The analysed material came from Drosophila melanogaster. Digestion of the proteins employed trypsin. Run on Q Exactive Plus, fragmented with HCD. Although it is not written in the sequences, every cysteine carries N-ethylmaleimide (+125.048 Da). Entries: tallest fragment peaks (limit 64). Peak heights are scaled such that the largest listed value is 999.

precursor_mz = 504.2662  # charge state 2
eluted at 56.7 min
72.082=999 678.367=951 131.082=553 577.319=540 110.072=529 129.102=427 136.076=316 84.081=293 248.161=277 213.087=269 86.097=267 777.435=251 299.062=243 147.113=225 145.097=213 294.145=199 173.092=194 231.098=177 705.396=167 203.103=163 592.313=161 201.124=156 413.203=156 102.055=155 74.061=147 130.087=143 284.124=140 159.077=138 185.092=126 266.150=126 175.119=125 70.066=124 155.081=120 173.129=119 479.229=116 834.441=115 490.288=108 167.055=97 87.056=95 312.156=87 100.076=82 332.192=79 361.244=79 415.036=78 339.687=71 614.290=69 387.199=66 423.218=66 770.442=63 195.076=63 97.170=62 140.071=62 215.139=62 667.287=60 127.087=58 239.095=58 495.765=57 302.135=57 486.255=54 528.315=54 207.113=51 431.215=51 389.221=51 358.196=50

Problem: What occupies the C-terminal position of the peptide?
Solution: Lysine (K)

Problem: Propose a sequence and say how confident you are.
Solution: ETVTSEITK
Probability: 0.99
Lower-ranked matches: none found

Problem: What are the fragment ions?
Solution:
m/z 147.113: y1
m/z 248.161: y2
m/z 361.244: y3
m/z 490.288: y4
m/z 577.319: y5
m/z 678.367: y6
m/z 339.687: y6^2
m/z 777.435: y7
m/z 389.221: y7^2
m/z 231.098: b2
m/z 431.215: b4
m/z 129.102: y1-H2O
m/z 130.087: y1-NH3
m/z 213.087: b2-H2O
m/z 312.156: b3-H2O
m/z 413.203: b4-H2O
m/z 102.055: a1
m/z 203.103: a2
m/z 173.129: internal TV-CO
m/z 201.124: internal TV
m/z 215.139: internal IT
m/z 72.082: imm(V)
m/z 74.061: imm(T)
m/z 84.081: imm(K-NH3)
m/z 86.097: imm(L/I)

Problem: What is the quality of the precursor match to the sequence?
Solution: The theoretical value, m/z 504.2664, yields a relative error of -0.4 ppm.

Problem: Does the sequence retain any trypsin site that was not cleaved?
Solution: Missed cleavages: none.

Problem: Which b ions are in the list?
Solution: b2 and b4.

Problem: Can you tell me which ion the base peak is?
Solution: The peak at m/z 72.082 is the ion imm(V), which here means the immonium ion of valine.